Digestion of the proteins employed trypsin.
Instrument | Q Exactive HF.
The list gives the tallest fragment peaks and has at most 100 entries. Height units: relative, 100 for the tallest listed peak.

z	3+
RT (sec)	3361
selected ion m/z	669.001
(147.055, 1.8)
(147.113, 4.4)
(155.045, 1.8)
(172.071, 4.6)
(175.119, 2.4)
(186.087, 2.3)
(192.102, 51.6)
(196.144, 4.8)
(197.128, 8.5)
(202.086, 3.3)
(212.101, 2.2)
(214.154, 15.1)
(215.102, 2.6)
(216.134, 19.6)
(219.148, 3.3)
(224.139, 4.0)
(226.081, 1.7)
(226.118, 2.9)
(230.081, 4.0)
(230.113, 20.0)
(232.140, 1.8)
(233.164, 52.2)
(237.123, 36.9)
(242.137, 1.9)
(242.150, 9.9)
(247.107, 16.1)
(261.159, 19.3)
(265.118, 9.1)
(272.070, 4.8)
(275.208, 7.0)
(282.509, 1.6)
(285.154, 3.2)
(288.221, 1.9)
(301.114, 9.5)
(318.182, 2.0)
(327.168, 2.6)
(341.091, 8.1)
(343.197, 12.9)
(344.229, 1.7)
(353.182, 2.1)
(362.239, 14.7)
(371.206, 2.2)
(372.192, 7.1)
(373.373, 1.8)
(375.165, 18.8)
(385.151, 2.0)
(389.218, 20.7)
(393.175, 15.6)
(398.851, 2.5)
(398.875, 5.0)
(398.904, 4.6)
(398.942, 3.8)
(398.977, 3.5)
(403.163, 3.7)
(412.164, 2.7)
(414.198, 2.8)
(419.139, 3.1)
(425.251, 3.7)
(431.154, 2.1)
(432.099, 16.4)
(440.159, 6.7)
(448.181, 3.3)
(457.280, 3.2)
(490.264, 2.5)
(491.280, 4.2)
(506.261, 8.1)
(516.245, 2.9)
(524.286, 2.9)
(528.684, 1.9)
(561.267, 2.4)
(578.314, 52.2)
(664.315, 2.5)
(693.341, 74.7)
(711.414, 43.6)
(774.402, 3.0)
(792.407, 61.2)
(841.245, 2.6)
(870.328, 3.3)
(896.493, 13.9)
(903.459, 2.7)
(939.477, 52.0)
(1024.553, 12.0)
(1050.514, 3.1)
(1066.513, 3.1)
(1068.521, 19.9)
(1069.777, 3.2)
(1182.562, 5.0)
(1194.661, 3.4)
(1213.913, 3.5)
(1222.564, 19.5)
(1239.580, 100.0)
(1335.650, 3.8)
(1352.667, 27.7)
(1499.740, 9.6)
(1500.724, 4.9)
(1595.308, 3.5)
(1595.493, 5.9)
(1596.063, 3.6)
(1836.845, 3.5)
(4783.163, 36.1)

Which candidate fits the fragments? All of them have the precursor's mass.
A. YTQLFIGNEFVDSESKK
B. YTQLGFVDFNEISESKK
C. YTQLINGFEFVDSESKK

Option: A; peptide: YTQLFIGNEFVDSESKK.

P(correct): 0.99
Fragment matches:
- y1+, 147.113
- y2+, 275.208
- y3+, 362.239
- y4+, 491.280
- y5+, 578.314
- y6+, 693.341
- y7+, 792.407
- y8+, 939.477
- y9+, 1068.521
- y10+, 1182.562
- y11+, 1239.580
- y12+, 1352.667
- y13+, 1499.740
- b2+, 265.118
- b3+, 393.175
- b4+, 506.261
- b9+, 1066.513
- y3-H2O+, 344.229
- y7-H2O+, 774.402
- y9-H2O+, 1050.514
- y11-NH3+, 1222.564
- y12-NH3+, 1335.650
- b2-H2O+, 247.107
- b3-H2O+, 375.165
- a2+, 237.123
- internal-GN, 172.071
- internal-TQ-H2O, 212.101
- internal-QL-CO, 214.154
- internal-VD, 215.102
- internal-SK, 216.134
- internal-TQ, 230.113
- internal-LF-CO, 233.164
- internal-QL, 242.150
- internal-LF, 261.159
- internal-IGN, 285.154
- internal-GNE, 301.114
- internal-FIG, 318.182
- internal-TQL, 343.197
- internal-QLF, 389.218
- internal-IGNE, 414.198
- internal-DSES, 419.139
- internal-GNEF, 448.181
- internal-TQLF, 490.264